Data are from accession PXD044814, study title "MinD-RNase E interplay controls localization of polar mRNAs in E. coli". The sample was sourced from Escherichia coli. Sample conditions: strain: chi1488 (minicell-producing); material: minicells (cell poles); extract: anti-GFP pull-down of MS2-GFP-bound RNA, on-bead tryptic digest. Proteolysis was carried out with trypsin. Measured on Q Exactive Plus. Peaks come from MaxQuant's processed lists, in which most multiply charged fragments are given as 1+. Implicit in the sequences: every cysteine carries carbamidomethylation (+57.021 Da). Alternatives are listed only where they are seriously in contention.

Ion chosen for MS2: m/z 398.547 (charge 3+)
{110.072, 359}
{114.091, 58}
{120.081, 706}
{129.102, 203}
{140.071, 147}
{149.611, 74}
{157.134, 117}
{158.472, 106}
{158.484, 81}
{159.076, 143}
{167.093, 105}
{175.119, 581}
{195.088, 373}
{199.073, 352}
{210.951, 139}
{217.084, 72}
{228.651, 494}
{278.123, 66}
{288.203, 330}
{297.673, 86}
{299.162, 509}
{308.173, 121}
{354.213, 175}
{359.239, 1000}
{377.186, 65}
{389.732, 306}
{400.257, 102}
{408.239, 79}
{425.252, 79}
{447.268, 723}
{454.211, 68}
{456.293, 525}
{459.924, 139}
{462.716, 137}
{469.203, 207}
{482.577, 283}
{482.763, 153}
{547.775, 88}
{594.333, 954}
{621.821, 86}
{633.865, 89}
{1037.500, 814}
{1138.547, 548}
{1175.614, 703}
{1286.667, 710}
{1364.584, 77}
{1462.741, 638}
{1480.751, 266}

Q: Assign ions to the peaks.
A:
imm(F) 120.081
y1+ 175.119
y5++ 297.673
y6++ 354.213
y7++ 389.732
y8++ 425.252
y4+ 447.268
b5-H2O+ 469.203
y9++ 482.763
y5+ 594.333

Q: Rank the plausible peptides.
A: QTDAALFSGKR 99%

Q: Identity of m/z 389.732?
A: m/z 389.732 is due to y7++, that is, the last 7 residues (ALFSGKR), charge 2+.

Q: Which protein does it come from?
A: DNA translocase FtsK (ftsK, Q8X5H9), residues 261 to 271.